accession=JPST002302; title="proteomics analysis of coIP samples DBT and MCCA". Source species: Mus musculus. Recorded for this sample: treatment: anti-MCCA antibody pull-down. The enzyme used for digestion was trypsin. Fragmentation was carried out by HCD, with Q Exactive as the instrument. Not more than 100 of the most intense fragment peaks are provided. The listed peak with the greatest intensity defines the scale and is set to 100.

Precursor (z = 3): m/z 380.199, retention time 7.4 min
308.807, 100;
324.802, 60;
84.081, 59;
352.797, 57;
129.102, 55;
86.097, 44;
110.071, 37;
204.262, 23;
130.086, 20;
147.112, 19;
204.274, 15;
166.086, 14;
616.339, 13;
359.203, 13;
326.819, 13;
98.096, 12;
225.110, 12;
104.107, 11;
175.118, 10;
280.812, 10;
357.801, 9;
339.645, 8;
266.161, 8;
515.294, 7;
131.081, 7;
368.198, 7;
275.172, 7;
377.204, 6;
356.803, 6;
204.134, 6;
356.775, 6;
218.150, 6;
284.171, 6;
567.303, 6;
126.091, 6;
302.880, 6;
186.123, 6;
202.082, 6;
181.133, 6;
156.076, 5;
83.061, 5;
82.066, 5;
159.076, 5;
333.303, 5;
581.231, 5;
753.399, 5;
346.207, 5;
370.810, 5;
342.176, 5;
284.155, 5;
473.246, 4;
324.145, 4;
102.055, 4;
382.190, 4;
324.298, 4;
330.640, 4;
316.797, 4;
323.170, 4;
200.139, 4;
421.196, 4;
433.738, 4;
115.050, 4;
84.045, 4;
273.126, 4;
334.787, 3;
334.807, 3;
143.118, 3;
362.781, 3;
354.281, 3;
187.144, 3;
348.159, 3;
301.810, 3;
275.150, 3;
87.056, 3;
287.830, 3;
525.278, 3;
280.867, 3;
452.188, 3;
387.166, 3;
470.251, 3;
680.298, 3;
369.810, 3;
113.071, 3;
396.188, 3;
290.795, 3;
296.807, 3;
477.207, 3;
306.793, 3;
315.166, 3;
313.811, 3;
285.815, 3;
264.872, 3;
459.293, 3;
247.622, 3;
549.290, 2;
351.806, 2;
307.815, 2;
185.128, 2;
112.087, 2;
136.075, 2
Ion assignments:
* 147.112 = y1 +K
* 284.171 = y2 +H
* 470.251 = y3 +W
* 567.303 = y4 +P
* 284.155 = y4++
* 433.738 = y8++
* 126.091 = b1 +(+26.02)-V
* 273.126 = b2 +M(+15.99)
* 387.166 = b4 +GG
* 129.102 = y1-H2O
* 130.086 = y1-NH3
* 266.161 = y2-H2O
* 549.290 = y4-H2O
* 368.198 = y6-NH3++
* 323.170 = b4-CH4SO
* 98.096 = a1
* 84.081 = imm(K-NH3)
* 110.071 = imm(H)
Assignment: (+26.02)-VM(+15.99)GGGKPWHK
Est. probability: 0.40
Observed mass: 1137.575 Da